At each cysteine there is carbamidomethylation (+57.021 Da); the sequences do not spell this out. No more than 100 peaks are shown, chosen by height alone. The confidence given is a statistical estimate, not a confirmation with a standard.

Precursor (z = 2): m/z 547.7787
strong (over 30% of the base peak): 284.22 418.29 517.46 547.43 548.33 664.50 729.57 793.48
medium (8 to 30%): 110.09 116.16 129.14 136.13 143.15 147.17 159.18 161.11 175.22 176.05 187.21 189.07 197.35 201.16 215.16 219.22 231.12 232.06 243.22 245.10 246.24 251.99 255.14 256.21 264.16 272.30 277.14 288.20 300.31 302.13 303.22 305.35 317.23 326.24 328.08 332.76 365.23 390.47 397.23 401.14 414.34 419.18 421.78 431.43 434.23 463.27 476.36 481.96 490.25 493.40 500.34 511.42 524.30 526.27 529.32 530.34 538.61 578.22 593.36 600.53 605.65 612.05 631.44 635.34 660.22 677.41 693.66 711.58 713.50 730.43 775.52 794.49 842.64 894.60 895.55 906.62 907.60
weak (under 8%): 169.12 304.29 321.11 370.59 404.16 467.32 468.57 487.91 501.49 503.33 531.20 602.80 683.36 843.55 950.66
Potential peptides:
1) STLEM[Oxidation]VTAAR | very strong
Elemental formula: C44H79N13O17S
Calculated monoisotopic mass: 1093.5438 Da
Error: -0.8 ppm
Matched intensity: 31%
Cleavages seen: 8 of 9
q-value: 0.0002
Species: Deinococcus radiodurans
Order taken from the database: S1-T2
Fragment matches:
161.11: a2
175.22: y1
246.24: y2
284.22: b3-H2O
317.23: y3
418.29: y4
419.18: y4 isotope
431.43: b4
500.34: y5-NH3
517.46: y5
664.50: y6
677.41: b6
793.48: y7
794.49: y7 isotope
906.62: y8
907.60: y8 isotope

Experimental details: Digestion: trypsin. Fragmented using HCD. Fragment tolerance: 0.5 m/z.